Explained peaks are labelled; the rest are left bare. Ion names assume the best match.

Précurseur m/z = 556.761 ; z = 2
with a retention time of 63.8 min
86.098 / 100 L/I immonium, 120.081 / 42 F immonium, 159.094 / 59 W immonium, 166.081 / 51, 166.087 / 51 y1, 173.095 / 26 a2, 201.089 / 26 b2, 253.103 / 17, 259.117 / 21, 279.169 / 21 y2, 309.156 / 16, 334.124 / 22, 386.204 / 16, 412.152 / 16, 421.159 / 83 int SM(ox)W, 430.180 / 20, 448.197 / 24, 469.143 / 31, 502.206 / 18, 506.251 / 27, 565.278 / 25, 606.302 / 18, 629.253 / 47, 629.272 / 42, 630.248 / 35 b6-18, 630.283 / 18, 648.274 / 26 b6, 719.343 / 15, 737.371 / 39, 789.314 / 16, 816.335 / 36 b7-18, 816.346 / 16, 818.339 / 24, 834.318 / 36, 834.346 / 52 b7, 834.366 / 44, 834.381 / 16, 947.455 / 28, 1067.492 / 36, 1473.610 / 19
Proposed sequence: AENVSM(ox)WIF
Confidence: 99%
Close rivals: nothing close
Modifications: oxidation on M6
Calculated monoisotopic mass: 1111.5008 Da
Bonds covered: 4 of 8
Protein match: Zinc transporter ZIP6 (SLC39A6, Q13433)
Residues: 682-690
Taxon: Homo sapiens

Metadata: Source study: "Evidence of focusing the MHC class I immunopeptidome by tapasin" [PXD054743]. Sample: Homo sapiens. Experimental condition: strain: LCL 721.220; material: B-lymphoblast cell line; genotype: HLA-B*44:05 with tapasin; extract: MHC class I immunoaffinity purified peptides, acid eluted; fraction: 4. No digest: the peptides were measured without adding a protease. Spectrometer: TripleTOF 5600.